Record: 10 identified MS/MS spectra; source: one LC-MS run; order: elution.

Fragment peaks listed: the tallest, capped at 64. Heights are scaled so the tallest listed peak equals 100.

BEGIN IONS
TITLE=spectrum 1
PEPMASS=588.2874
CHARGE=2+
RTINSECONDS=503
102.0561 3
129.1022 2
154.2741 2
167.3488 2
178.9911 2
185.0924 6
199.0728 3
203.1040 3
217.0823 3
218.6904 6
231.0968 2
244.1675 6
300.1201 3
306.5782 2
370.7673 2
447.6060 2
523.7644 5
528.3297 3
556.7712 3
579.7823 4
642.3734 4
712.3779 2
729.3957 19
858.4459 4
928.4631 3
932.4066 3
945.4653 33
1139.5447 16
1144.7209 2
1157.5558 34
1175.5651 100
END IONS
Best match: ETSESNQRPK
Certainty: 0.99
Peaks accounted for: 102.0561 (a1); 129.1022 (y1-18); 203.1040 (a2); 231.0968 (b2); 244.1675 (y2); 300.1201 (b3-18); 523.7644 (y9^2+); 528.3297 (y4); 579.7823 (precursor-17^2+); 642.3734 (y5); 712.3779 (y6-17); 729.3957 (y6); 858.4459 (y7); 928.4631 (y8-17); 932.4066 (b8); 945.4653 (y8); 1175.5651 (precursor)

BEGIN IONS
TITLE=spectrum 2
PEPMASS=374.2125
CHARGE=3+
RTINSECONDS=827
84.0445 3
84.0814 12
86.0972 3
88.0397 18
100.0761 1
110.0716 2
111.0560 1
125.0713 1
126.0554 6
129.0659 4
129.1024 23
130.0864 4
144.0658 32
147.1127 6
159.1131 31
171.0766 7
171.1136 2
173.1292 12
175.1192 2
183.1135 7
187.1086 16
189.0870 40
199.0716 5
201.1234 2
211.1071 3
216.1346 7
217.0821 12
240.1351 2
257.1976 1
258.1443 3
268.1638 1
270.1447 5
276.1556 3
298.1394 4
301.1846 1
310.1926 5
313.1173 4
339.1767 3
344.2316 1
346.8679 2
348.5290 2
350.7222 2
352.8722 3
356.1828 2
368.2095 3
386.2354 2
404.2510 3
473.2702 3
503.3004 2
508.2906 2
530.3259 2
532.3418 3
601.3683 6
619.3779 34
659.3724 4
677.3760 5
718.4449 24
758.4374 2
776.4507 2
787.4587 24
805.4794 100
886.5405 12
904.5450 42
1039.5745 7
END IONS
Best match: DTVSVSKKEK
Certainty: 0.99
Peaks accounted for: 84.0445 (immonium E-18); 84.0814 (immonium K-17); 88.0397 (a1); 129.1024 (y1-18); 130.0864 (y1-17); 147.1127 (y1); 159.1131 (int. VS-28); 173.1292 (int. TV-28); 183.1135 (int. TV-18); 187.1086 (int. VS); 189.0870 (a2); 199.0716 (b2-18); 201.1234 (int. TV); 216.1346 (int. SK); 217.0821 (b2); 257.1976 (int. KK); 258.1443 (y2-18); 276.1556 (y2); 298.1394 (b3-18); 301.1846 (y5-18^2+); 310.1926 (y5^2+); 344.2316 (int. SKK); 350.7222 (y6-18^2+); 368.2095 (precursor-18^3+); 404.2510 (y3); 473.2702 (int. SKKE); 503.3004 (y9^2+); 532.3418 (y4); 601.3683 (y5-18); 619.3779 (y5); 718.4449 (y6); 805.4794 (y7); 886.5405 (y8-18); 904.5450 (y8)

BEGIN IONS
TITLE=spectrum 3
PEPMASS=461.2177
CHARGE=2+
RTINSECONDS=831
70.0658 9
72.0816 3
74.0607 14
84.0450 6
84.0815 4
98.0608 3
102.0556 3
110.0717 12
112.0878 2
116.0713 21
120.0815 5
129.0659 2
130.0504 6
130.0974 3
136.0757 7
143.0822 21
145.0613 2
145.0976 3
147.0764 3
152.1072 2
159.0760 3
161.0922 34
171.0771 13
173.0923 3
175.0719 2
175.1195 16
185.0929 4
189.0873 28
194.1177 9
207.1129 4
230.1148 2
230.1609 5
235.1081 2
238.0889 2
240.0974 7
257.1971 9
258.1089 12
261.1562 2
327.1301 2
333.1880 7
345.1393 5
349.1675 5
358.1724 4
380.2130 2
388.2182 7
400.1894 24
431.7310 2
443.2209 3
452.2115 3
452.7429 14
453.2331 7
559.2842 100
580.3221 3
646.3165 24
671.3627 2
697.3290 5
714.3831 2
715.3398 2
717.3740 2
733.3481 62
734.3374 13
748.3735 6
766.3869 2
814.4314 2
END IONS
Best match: STSSPESAR
Certainty: 0.99
Peaks accounted for: 70.0658 (immonium P); 74.0607 (immonium T); 84.0450 (immonium E-18); 102.0556 (immonium E); 112.0878 (immonium R-17); 147.0764 (int. SS-28); 159.0760 (int. SA); 161.0922 (a2); 171.0771 (b2-18); 175.0719 (int. SS); 175.1195 (y1); 185.0929 (int. SP); 189.0873 (b2); 258.1089 (b3-18); 333.1880 (y3); 345.1393 (b4-18); 358.1724 (y7-18^2+); 452.2115 (precursor-18^2+); 559.2842 (y5); 646.3165 (y6); 715.3398 (y7-18); 733.3481 (y7)

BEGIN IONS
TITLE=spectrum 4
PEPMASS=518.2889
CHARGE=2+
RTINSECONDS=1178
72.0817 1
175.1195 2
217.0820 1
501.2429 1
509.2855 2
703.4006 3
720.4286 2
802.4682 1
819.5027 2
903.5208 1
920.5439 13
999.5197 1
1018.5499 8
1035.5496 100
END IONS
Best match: DTVGGKRFR
Certainty: 0.99
Peaks accounted for: 72.0817 (immonium V); 175.1195 (y1); 217.0820 (b2); 509.2855 (precursor-18^2+); 703.4006 (y6-17); 720.4286 (y6); 802.4682 (y7-17); 819.5027 (y7); 903.5208 (y8-17); 920.5439 (y8)

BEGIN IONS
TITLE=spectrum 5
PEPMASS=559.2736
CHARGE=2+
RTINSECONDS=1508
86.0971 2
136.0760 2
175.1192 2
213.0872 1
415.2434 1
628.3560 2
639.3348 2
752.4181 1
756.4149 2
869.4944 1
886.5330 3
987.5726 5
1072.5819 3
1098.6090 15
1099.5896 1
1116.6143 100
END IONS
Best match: DSYLAQHQR
Certainty: 0.90
Peaks accounted for: 86.0971 (immonium L/I); 136.0760 (immonium Y); 175.1192 (y1); 639.3348 (y5); 752.4181 (y6)

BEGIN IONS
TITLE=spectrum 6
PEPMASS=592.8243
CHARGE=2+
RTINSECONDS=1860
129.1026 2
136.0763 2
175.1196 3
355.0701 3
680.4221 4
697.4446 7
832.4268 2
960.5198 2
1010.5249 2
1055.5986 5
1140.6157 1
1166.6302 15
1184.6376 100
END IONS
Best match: ETQEPRGLVR
Certainty: 0.90
Peaks accounted for: 175.1196 (y1); 680.4221 (y6-17); 697.4446 (y6); 1010.5249 (b9); 1055.5986 (y9); 1184.6376 (precursor)

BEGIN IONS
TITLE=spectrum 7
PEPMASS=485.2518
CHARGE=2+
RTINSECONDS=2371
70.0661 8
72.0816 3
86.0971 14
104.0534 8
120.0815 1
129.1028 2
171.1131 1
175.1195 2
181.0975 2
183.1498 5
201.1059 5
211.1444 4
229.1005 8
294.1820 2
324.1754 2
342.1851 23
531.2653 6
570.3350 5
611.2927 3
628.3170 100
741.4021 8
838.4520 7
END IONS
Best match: MPIPGGNQR
Certainty: 0.99
Peaks accounted for: 70.0661 (immonium P); 86.0971 (immonium L/I); 104.0534 (immonium M); 175.1195 (y1); 183.1498 (int. PI-28); 201.1059 (a2); 211.1444 (int. PI); 229.1005 (b2); 324.1754 (b3-18); 342.1851 (b3); 531.2653 (y5); 611.2927 (y6-17); 628.3170 (y6); 741.4021 (y7); 838.4520 (y8)

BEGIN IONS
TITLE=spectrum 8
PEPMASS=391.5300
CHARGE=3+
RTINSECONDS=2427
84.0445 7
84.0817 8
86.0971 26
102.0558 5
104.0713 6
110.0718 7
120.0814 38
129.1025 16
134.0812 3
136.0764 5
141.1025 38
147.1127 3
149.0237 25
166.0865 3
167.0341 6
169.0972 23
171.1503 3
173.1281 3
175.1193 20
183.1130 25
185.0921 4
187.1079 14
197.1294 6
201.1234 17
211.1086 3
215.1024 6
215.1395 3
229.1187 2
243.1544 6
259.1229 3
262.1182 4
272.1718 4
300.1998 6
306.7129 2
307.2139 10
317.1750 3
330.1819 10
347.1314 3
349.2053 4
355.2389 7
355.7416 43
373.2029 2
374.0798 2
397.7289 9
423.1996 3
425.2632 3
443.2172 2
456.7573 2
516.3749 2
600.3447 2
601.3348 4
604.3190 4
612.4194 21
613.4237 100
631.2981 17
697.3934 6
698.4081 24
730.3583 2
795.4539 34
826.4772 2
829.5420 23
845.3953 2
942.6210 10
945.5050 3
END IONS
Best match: EVVDVSTMHR
Certainty: 0.90
Peaks accounted for: 84.0445 (immonium E-18); 102.0558 (a1); 110.0718 (immonium H); 175.1193 (y1); 201.1234 (a2); 211.1086 (b2-18); 229.1187 (b2); 423.1996 (y7^2+); 443.2172 (b4); 631.2981 (y5); 730.3583 (b7); 845.3953 (y7)

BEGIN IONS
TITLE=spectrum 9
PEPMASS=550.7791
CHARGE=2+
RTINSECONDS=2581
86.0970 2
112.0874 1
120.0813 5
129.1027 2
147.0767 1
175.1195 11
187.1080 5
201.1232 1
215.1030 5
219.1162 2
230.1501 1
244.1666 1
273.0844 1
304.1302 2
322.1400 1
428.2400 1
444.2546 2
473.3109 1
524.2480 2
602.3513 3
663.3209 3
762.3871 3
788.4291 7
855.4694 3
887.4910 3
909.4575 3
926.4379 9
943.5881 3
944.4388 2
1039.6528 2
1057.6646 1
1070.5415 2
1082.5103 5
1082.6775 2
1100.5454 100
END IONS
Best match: SSFVRSFDR
Certainty: 0.90
Peaks accounted for: 112.0874 (immonium R-17); 120.0813 (immonium F); 147.0767 (a2); 175.1195 (y1); 304.1302 (b3-18); 322.1400 (b3); 524.2480 (y4); 663.3209 (y5-17); 762.3871 (y6-17); 909.4575 (y7-17); 926.4379 (b8); 1100.5454 (precursor)

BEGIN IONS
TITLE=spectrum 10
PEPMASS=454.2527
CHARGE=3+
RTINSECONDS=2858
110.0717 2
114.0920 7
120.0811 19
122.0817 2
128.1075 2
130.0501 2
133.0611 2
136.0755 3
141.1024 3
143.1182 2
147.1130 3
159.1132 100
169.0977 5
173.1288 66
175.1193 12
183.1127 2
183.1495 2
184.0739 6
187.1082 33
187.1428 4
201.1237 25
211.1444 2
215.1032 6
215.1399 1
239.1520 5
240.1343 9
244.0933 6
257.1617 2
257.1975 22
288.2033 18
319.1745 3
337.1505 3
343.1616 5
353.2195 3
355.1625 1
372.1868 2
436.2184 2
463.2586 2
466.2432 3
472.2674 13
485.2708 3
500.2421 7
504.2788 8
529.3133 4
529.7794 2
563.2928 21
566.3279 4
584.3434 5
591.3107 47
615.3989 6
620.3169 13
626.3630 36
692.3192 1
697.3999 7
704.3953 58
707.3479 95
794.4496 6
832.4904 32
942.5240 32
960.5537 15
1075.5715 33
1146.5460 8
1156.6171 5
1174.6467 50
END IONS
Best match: SVVDQKLSSEIR
Certainty: 0.99
Peaks accounted for: 159.1132 (a2); 169.0977 (b2-18); 175.1193 (y1); 187.1082 (b2); 215.1032 (int. VD); 244.0933 (int. DQ); 257.1617 (int. QK); 288.2033 (y2); 343.1616 (int. VDQ); 372.1868 (int. DQK); 472.2674 (y8-17^2+); 485.2708 (int. DQKL); 504.2788 (y4); 529.7794 (y9-17^2+); 591.3107 (y5); 704.3953 (y6); 832.4904 (y7); 960.5537 (y8); 1075.5715 (y9); 1174.6467 (y10)
Apparently also in the isolation window: SISGPFGSR, 2+, precursor 454.24. Ions: 201.1237 (b2); 319.1745 (y3); 466.2432 (y4); 563.2928 (y5); 620.3169 (y6); 707.3479 (y7)

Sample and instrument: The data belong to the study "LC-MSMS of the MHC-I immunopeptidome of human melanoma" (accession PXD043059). Sample source (organism): Homo sapiens. Recorded for this sample: extract: MHC class I immunoprecipitated peptides. Sample preparation did not include digestion with a protease. Instrument: orbitrap.